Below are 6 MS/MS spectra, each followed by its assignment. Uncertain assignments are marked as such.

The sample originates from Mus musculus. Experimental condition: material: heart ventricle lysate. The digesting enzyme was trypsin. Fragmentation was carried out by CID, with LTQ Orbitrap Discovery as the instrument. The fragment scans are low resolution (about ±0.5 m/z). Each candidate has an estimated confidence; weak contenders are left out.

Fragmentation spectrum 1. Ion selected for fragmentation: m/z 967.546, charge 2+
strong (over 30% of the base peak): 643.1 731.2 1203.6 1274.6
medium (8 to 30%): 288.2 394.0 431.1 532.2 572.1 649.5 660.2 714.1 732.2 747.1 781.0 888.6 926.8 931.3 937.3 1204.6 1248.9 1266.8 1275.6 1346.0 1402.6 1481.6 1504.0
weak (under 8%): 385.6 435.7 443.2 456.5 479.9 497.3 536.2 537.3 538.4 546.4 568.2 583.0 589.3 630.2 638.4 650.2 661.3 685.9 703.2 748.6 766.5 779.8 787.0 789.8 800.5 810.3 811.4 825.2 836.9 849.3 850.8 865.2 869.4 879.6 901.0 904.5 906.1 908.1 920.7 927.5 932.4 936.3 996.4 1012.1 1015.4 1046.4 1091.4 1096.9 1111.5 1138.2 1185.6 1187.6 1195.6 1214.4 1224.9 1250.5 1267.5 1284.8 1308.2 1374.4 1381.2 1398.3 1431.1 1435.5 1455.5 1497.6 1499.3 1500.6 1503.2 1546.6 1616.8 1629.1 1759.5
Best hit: [+57.0215]-LM[+15.9949]ITGAAPVSATVLTFLR, probable, 90%
Elemental formula: C87H148N22O25S; Monoisotopic mass: 1933.0707 Da; Precursor neutral mass: 1933.077 Da
Annotation:
y(11): 1203.6
b(7): 731.2
y(12): 1274.6
y(11) iso1: 1204.6
b(6): 660.2
y(15): 1504.0
y(14): 1402.6
y(12) iso1: 1275.6
b(4): 532.2
b(3): 431.1
b(7) iso1: 732.2
b(15)-H2O: 1481.6
y(2): 288.2
y(5): 649.5
y(11)-H2O: 1185.6
y(16): 1616.8
b(10)-H2O: 996.4
a(7): 703.2
b(5): 589.3
b(6) iso1: 661.3
b(8)-H2O: 810.3
b(13)-H2O: 1267.5
y(4): 536.2
y(7): 849.3

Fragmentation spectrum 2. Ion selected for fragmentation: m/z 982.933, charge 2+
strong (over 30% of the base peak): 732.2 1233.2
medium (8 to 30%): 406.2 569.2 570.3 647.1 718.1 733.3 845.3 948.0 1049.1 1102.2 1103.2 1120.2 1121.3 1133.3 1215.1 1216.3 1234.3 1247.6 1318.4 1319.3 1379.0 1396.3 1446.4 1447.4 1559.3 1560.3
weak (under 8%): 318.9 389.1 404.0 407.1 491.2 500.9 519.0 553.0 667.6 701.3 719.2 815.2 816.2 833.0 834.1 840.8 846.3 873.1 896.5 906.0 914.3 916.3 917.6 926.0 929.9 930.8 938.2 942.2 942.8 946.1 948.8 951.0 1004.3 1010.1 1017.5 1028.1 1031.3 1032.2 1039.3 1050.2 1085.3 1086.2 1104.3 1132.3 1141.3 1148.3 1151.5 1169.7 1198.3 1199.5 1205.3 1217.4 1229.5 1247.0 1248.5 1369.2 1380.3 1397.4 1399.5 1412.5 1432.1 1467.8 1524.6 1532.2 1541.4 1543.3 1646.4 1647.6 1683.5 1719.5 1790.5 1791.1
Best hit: [+57.0215]-M[+15.9949]NSLQADDTAIYYC[+57.0215]AR, favoured, 70%
Precursor neutral mass: 1963.851 Da
Annotation:
y(5): 732.2
b(11): 1233.2
b(11) iso1: 1234.3
b(12): 1396.3
b(10): 1120.2
y(4): 569.2
y(11): 1318.4
b(13) or y(13): 1559.3
y(6): 845.3
b(10)-H2O: 1102.2
y(12): 1446.4
y(10): 1247.6
y(5) iso1: 733.3
b(8): 948.0
y(3) or b(3): 406.2
b(9): 1049.1
y(11) iso1: 1319.3
b(6): 718.1
y(12) iso1: 1447.4
b(5): 647.1
y(4) iso1: 570.3
b(10) iso1: 1121.3
b(7): 833.0
b(12) iso1: 1397.4
b(4): 519.0
y(10) iso1: 1248.5
b(4)-H2O: 500.9
y(7): 916.3
b(7) iso1: 834.1
b(9) iso1: 1050.2
y(14): 1646.4
y(8): 1017.5
y(9): 1132.3
b(15): 1790.5
y(14) iso1: 1647.6
y(6) iso1: 846.3
b(14): 1719.5
b(9)-H2O: 1031.3
b(6) iso1: 719.2
b(7)-NH3: 816.2
b(7)-H2O: 815.2
b(8) iso1: 948.8
b(2): 318.9

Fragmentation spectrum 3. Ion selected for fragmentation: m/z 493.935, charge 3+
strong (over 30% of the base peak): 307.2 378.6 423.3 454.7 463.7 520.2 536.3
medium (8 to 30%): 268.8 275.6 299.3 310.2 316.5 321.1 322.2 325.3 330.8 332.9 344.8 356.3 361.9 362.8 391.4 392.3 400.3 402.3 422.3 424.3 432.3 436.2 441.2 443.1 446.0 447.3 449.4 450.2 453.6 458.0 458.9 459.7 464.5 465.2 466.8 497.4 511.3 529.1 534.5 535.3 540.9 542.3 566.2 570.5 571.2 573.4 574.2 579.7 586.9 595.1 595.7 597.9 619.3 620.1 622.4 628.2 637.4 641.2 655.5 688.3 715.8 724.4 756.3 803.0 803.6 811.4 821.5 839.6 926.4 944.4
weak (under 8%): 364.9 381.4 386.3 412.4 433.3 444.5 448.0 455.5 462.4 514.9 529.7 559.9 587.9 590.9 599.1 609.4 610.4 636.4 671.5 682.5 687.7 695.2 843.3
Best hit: unknown
Precursor neutral mass: 1478.783 Da

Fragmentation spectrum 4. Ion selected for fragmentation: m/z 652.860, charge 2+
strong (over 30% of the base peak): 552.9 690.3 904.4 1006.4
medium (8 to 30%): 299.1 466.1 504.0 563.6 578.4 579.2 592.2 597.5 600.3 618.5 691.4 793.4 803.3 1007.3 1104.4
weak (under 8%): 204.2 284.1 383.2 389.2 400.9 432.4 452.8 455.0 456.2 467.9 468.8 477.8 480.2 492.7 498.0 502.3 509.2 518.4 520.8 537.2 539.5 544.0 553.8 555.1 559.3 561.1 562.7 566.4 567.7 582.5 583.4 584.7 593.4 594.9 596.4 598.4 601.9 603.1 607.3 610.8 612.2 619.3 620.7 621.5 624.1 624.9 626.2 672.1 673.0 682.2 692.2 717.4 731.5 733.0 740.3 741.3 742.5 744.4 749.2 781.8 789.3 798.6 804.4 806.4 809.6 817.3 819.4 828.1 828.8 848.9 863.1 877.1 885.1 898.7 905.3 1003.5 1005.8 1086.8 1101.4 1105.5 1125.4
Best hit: TVTVTLGDEK[+57.0215]GK, uncertain, 60% or TVTVTLGDE[+57.0215]KGK, outside chance, 10%
These differ only in where the modification sits.
Precursor neutral mass: 1303.705 Da
Annotation for the leading candidate:
y(6): 690.3
y(8): 904.4
y(10)^2+: 552.9
y(7): 803.3
y(6) iso1: 691.4
y(10): 1104.4
y(4): 518.4
b(4)-H2O: 383.2
y(9): 1003.5
y(8) iso1: 905.3
y(10) iso1: 1105.5
y(7) iso1: 804.4
b(3)-H2O: 284.1
y(3): 389.2
y(2): 204.2

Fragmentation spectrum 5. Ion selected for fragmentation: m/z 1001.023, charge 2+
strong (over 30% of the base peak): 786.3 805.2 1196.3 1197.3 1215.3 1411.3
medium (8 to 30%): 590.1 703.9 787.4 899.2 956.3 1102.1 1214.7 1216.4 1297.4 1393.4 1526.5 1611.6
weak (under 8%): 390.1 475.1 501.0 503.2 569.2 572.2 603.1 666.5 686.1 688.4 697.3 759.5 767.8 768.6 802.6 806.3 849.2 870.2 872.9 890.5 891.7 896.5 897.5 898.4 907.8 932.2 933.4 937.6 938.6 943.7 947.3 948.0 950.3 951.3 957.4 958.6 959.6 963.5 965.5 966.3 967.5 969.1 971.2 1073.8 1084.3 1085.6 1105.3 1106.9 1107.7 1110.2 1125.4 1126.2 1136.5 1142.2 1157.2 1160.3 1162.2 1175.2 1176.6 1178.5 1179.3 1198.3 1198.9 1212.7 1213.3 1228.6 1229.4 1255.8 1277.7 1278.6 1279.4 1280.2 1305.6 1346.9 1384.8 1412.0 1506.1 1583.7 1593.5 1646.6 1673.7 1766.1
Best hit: DVLM[+15.9949]TQTPLSLPVSLGDQA, secure, 99%
Elemental formula: C86H145N21O31S; Monoisotopic mass: 2000.0136 Da; Precursor neutral mass: 2000.031 Da
Annotation:
y(8): 786.3
b(11): 1215.3
y(12): 1196.3
b(13): 1411.3
b(7): 805.2
y(12) iso1: 1197.3
b(15): 1611.6
y(13): 1297.4
y(6): 590.1
y(9): 899.2
y(15): 1526.5
b(6): 703.9
b(13)-H2O: 1393.4
b(11) iso1: 1216.4
y(8) iso1: 787.4
b(10): 1102.1
y(16): 1673.7
b(4): 475.1
y(5): 503.2
b(6)-H2O: 686.1
y(4): 390.1
b(7) iso1: 806.3
b(10)-H2O: 1084.3
b(15)-H2O: 1593.5
y(13)-H2O: 1279.4

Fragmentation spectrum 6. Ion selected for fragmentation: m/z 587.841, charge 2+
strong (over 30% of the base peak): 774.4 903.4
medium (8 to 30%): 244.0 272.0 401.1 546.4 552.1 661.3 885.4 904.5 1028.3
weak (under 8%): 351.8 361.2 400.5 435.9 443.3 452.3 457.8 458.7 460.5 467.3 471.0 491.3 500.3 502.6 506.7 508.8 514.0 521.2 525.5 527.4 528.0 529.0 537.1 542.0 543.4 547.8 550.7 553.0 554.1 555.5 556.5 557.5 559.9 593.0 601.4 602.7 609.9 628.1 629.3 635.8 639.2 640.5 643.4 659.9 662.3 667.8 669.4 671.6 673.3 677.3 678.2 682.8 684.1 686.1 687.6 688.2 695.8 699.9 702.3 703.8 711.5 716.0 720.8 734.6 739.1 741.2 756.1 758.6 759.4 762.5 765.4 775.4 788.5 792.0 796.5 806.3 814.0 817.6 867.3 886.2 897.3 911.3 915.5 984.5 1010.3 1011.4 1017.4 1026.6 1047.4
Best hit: [+57.0215]-TIELDGKTIK, uncertain, 60%
Precursor neutral mass: 1173.667 Da
Annotation:
y(8): 903.4
y(7): 774.4
a(2): 244.0
y(6): 661.3
y(8)-H2O: 885.4
y(5): 546.4
y(8) iso1: 904.5
b(2): 272.0
b(3): 401.1
b(9): 1028.3
b(8): 915.5
b(5): 629.3
y(7) iso1: 775.4
y(3): 361.2
y(8)-H2O iso1: 886.2
y(6) iso1: 662.3